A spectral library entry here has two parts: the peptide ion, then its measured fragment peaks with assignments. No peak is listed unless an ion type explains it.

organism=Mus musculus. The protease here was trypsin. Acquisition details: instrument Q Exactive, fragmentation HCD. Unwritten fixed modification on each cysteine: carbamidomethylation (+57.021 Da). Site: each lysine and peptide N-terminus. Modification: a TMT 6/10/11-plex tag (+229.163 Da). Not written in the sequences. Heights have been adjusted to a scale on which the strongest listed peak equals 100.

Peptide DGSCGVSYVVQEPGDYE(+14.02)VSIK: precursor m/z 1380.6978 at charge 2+
136.076; 19% <Imm-Y> / 223.108; 8% <internal SY-CO> / 230.170; 86% <whole tag> / 251.102; 4% <internal SY> / 270.109; 36% <internal PGD>
345.198; 47% <b1> / 350.171; 3% <internal VSY> / 359.250; 4% <y1-NH3> / 376.276; 100% <y1> / 402.219; 13% <b2>
433.173; 3% <internal PGDY> / 461.257; 19% <a3> / 489.250; 18% <b3> / 489.360; 34% <y2> / 558.384; 3% <y3-H2O>
576.231; 3% <internal PGDYE(+14.02)> / 576.392; 75% <y3> / 621.286; 14% <a4> / 631.273; 3% <b4-H2O> / 649.280; 21% <b4>
675.297; 4% <internal PGDYE(+14.02)V> / 675.461; 20% <y4> / 678.309; 3% <a5> / 706.303; 61% <b5> / 777.376; 46% <a6>
805.371; 35% <b6> / 818.519; 12% <y5> / 864.404; 3% <a7> / 874.391; 18% <b7-H2O> / 892.404; 40% <b7>
981.581; 25% <y6> / 1027.472; 15% <a8> / 1037.455; 26% <b8-H2O> / 1055.463; 31% <b8> / 1154.537; 30% <b9>
1250.685; 32% <y9> / 1253.612; 9% <b10> / 1510.704; 3% <b12> / 1606.843; 4% <y12>
How sure: probable, 90%